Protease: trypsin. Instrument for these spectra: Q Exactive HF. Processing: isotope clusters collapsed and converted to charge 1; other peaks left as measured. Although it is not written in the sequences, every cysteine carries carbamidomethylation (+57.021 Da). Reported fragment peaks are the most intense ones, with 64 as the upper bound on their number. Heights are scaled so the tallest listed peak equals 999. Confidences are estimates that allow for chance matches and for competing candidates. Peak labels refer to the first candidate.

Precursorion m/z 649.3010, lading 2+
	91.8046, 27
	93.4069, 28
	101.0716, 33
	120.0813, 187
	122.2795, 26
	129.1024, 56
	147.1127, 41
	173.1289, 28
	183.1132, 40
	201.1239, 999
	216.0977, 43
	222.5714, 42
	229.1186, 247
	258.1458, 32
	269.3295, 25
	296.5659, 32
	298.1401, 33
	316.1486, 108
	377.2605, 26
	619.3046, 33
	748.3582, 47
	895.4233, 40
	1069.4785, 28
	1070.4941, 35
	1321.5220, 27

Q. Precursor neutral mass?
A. First m/z − 1.00728, then × 2: 1296.587 Da.

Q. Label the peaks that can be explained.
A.
Q immonium 101.0716
F immonium 120.0813
y1-18 129.1024
y1 147.1127
a2 201.1239
b2 229.1186
y2-17 258.1458
b3-18 298.1401
b3 316.1486
y5 619.3046
y7 895.4233
y9 1069.4785

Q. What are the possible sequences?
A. DLSSFEDTQQK, very strong, 99%

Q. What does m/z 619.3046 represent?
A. The ion y5 gives the peak at m/z 619.3046; it corresponds to the last 5 residues (DTQQK), charge 1+.

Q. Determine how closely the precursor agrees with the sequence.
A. The theoretical value, m/z 649.2990, yields a relative error of +3.1 ppm.

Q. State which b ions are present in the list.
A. b2 and b3.

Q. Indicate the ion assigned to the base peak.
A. m/z 201.1239 is labelled a2, which refers to the first 2 residues (DL), charge 1+, minus CO.